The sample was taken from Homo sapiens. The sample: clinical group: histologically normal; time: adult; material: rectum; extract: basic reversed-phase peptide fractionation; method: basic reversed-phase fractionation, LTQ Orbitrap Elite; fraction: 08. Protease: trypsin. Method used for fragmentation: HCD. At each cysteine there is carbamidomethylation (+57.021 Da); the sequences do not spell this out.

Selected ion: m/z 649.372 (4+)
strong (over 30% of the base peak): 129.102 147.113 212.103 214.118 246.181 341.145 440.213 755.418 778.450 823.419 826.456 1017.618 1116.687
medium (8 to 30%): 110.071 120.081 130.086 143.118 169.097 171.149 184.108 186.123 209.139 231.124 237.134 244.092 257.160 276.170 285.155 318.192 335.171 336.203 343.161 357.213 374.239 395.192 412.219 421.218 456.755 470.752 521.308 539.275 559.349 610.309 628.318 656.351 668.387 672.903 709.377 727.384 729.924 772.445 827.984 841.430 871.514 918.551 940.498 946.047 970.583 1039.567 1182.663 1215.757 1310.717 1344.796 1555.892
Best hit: GGVASGFKHVVPNEVVVQRLFQVK
Posterior probability: 99%
PTMs: none
Molecular formula: C119H192N34O31
Calculated monoisotopic mass: 2593.4493 Da
From protein: Gelsolin (GSN, P06396)
Location: 170-193
Protein's organism: Homo sapiens
Order not fixed by the main ion series: G1-V3, S5-K8, Q18-L20
What each peak is:
ion	m/z
y1-H2O	129.102
b3	214.118
internal PNE	341.145
y13++	778.450
y9	1116.687
b9-H2O	823.419
y1	147.113
y8	1017.618
internal PN	212.103
internal VPNE	440.213
y2	246.181
y1-NH3	130.086
b9++	421.218
y7	918.551
internal HVV	336.203
imm(F)	120.081
y10	1215.757
b11	1039.567
imm(H)	110.071
internal HV	237.134
b10	940.498
a3	186.123
y12++	729.924
b4	285.155
y13	1555.892
internal NE	244.092
b9	841.430
a4	257.160
b10++	470.752
y14++	827.984
y11++	672.903
y4	521.308
internal NEV	343.161
y21-NH3++	1182.663
y3-NH3	357.213
y3	374.239
internal PN-CO	184.108
y11	1344.796
internal HV-CO	209.139
y16++	946.047
internal FK	276.170